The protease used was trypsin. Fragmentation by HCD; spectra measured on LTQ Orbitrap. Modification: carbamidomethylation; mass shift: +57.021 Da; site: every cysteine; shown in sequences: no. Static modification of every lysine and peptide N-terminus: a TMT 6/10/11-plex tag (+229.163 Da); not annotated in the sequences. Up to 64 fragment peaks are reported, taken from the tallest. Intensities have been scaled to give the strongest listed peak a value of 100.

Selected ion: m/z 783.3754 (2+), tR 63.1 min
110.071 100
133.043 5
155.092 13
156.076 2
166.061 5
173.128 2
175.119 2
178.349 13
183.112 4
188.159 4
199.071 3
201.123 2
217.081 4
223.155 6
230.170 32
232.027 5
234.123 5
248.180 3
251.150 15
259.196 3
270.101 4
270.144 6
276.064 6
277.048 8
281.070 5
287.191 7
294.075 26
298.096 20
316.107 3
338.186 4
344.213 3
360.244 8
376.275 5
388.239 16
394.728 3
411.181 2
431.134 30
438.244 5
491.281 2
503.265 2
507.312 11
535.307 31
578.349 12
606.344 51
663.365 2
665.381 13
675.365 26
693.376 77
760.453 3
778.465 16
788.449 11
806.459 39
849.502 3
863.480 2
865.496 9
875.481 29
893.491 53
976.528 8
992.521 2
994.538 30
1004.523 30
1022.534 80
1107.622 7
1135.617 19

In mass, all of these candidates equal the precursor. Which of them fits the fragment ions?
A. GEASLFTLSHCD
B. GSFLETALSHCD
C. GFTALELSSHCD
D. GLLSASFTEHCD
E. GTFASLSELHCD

Selected: E, GTFASLSELHCD.

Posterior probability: 99%
Fragment assignments: 110.071: immonium H; 133.043: immonium C(cam); 173.128: int(SL-28); 183.112: int(SL-18); 199.071: int(SE-18); 201.123: int(SL); 217.081: int(SE); 223.155: int(LH-28); 230.170: intact tag; 251.150: int(LH); 259.196: a1; 270.101: int(HC-28); 276.064: y2-18; 287.191: b1; 294.075: y2; 298.096: int(HC); 360.244: a2; 388.239: b2; 411.181: int(LHC); 431.134: y3; 507.312: a3; 535.307: b3; 578.349: a4; 606.344: b4; 665.381: a5; 675.365: b5-18; 693.376: b5; 778.465: a6; 788.449: b6-18; 806.459: b6; 865.496: a7; 875.481: b7-18; 893.491: b7; 994.538: a8; 1004.523: b8-18; 1022.534: b8; 1107.622: a9; 1135.617: b9